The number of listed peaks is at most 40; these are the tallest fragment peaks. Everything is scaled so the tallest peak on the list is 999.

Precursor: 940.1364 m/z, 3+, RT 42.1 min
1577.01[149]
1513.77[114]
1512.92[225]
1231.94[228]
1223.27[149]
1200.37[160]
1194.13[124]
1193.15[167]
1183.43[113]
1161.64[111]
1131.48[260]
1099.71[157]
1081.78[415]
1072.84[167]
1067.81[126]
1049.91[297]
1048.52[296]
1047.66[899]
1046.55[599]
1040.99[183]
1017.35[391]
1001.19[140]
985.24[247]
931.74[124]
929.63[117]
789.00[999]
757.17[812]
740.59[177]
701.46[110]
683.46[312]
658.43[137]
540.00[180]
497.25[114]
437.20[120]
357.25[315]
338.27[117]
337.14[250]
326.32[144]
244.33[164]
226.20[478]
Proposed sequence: [Carbamyl]-SLLSNVEGDNAVPM[Oxidation]QHNNRPTQPLK, probability 0.35
Measured neutral mass: 2817.387 Da
Annotated peaks:
* 683.46 = y6
* 1067.81 = y9
* 740.59 = y12^2
* 1577.01 = y13
* 789.00 = y13^2
* 1017.35 = y18^2
* 1081.78 = y19^2
* 1131.48 = y20^2
* 244.33 = b2
* 226.20 = b2-H2O
* 357.25 = y3 or b3
* 1072.84 = y19-H2O^2 or b10
* 1231.94 = y22^2 or b22^2

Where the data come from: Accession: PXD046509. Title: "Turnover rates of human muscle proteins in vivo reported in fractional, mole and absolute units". The sample was obtained from Homo sapiens. Three physically active volunteers drank deuterium oxide daily for 12 days, with vastus lateralis biopsies taken on days 8 and 12. Label-free proteomics measured protein abundance and fractional turnover from peptide mass isotopomer changes, to compare turnover in fractional, molar and absolute units. Sample details: material: vastus lateralis muscle; clinical group: healthy, physically active; treatment: daily deuterium oxide (D2O) intake; time: day 8 of D2O intake. The sample was digested using trypsin. Fragmentation: HCD; instrument: Q Exactive HF. MS2 resolution: low (0.5 m/z tolerance).